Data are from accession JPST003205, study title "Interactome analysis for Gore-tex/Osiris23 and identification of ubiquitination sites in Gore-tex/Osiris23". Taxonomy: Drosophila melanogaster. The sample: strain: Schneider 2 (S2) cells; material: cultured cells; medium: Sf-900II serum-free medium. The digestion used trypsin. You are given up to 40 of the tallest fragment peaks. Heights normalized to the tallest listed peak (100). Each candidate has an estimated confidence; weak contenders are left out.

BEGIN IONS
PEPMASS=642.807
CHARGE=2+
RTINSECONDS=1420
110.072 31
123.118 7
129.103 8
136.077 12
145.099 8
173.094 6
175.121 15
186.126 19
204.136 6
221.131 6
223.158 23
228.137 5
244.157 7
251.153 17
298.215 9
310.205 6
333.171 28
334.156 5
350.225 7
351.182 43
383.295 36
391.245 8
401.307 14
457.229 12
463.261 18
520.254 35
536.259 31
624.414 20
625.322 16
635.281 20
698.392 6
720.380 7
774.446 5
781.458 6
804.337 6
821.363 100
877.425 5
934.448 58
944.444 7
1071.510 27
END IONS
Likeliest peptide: NVHIWDGNSSR
Estimated confidence: 99%
Intensity explained: 66%; Cleavages seen: 6 of 10; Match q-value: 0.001; Source protein: Thymidylate synthase (Ts, O76511); Residues: 111-121; Taxon: Drosophila melanogaster
Ion assignments:
- 110.072: immonium H
- 175.121: y1
- 186.126: a2
- 223.158: int(HI-28)
- 251.153: int(HI)
- 333.171: b3-18
- 334.156: b3-17
- 350.225: int(VHI)
- 351.182: b3
- 520.254: y5
- 536.259: y9(2+)
- 635.281: y6
- 804.337: y7-17
- 821.363: y7
- 934.448: y8
- 1071.510: y9